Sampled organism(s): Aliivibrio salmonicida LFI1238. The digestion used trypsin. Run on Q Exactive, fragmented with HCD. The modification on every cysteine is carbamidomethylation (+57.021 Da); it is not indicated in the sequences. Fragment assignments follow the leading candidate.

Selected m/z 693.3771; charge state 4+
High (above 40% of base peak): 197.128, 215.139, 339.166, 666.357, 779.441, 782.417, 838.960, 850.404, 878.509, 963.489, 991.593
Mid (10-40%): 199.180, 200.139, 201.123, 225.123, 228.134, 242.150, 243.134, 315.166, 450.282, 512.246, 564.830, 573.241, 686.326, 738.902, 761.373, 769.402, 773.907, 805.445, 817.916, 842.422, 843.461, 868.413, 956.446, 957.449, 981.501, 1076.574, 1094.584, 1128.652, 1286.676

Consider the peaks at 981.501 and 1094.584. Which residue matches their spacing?
The residue matching the gap of 113.083 is leucine or isoleucine (L/I), residue mass 113.084.

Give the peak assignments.
y3+ +FKR (450.28); y5+ +SE (666.36); y6+ +L (779.44); y7+ +V (878.51); y8+ +L (991.59); y9+ +H (1128.65); y9++ (564.83); y12++ +SFN (738.90); y13++ +S (782.42); y14++ +I (838.96); y20+++ (805.45); y21+++ +N (843.46); b2+ +EL (243.13); b7+ (868.41); b8+ +L (981.50); b9+ +I (1094.58); y13-NH3++ (773.91); b2-H2O+ (225.12); b3-H2O+ (339.17); b7-H2O+ (850.40); b8-H2O+ (963.49); b9-H2O+ (1076.57); a2+ (215.14); internal LN-CO (200.14); internal IS (201.12); internal LN (228.13); internal PERE (512.25)

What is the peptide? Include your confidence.
ELNPERELIISSFNHLVLSEFKR
How sure: 0.99

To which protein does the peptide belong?
Glycerophosphoryl diester phosphodiesterase (VSAL_II0337, B6EQW1), residues 133 to 155.